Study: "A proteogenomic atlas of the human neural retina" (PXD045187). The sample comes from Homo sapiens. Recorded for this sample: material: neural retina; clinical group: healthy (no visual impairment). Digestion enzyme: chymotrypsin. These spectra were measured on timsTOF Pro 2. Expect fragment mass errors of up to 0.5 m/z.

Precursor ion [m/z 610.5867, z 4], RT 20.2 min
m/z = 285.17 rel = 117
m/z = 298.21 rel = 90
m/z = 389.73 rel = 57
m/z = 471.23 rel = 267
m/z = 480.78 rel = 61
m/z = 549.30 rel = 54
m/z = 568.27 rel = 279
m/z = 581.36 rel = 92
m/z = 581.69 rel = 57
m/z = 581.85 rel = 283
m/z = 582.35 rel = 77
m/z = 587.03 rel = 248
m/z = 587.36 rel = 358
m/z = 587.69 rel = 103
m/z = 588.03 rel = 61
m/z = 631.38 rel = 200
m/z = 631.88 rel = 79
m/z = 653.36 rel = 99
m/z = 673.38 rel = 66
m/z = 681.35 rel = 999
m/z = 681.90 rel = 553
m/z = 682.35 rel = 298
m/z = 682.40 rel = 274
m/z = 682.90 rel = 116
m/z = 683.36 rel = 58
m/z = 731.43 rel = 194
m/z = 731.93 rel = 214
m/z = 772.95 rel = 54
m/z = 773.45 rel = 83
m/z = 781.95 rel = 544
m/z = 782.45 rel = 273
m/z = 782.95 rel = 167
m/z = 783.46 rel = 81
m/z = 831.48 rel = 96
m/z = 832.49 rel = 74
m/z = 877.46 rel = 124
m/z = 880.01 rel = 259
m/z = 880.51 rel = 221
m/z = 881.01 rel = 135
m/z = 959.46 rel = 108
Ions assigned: y10^2 (581.85); y11^2 (631.38); y12^2 (681.90); y13^2 (731.43); y14^2 (781.95); y15^2 (831.48); y16^2 (880.01); y16^3 (587.36); b2 (285.17); b4 (471.23); b5 (568.27); b6 (681.35); b7^2 (389.73); b8 (877.46); y14-H2O^2 (772.95); a6 (653.36)
Peptide: FHGEPIPVTVTVTNNTEKTVKK (prob. 90%)
Calculated monoisotopic mass: 2438.3169 Da
Precursor error: +0.3 ppm
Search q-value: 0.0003
Taxon: Homo sapiens
Specificity: one end was not made by the enzyme
Stretches of unproven order: F1-H2, G3-E4, T13-K22